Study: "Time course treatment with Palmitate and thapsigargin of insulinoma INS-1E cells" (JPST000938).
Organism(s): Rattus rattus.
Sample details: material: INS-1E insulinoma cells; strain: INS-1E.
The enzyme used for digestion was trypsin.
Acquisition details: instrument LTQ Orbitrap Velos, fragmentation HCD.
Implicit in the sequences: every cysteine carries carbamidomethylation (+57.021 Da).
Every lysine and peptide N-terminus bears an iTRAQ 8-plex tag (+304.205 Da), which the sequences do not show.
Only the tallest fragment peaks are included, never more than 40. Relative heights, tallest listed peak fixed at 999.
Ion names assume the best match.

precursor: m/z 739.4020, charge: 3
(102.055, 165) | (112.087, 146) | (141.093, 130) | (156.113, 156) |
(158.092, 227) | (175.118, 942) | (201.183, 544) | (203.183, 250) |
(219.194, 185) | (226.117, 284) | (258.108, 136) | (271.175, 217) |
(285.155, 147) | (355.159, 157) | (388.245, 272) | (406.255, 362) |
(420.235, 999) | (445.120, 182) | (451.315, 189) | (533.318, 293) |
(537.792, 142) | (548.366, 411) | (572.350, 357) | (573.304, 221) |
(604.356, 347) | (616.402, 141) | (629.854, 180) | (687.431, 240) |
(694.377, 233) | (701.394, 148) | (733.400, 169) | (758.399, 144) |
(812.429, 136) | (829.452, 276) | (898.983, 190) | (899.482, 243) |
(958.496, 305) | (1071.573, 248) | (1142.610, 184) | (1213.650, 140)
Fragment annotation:
102.055  imm E
112.087  imm R-NH3
158.092  y1-NH3+
175.118  y1+
258.108  int. EQ
271.175  y2-NH3+
285.155  int. NGL
420.235  b1+
533.318  b2+
537.792  b7++
572.350  y5+
573.304  b8++
604.356  b3+
629.854  b9++
694.377  b10++
701.394  y6+
733.400  b4+
758.399  b11++
812.429  y7-NH3+
829.452  y7+
898.983  y16++
899.482  y16++ isotope
958.496  y8+
1071.573  y9+
1142.610  y10+
1213.650  y11+
Proposed sequence: DLAERNAALEQENGLLR 99%
Elemental formula: C86[13C]7H158N29[15N]O32
Monoisotopic mass: 2215.1864 Da
Share of listed intensity explained: 66%
Bond coverage: 12 of 16
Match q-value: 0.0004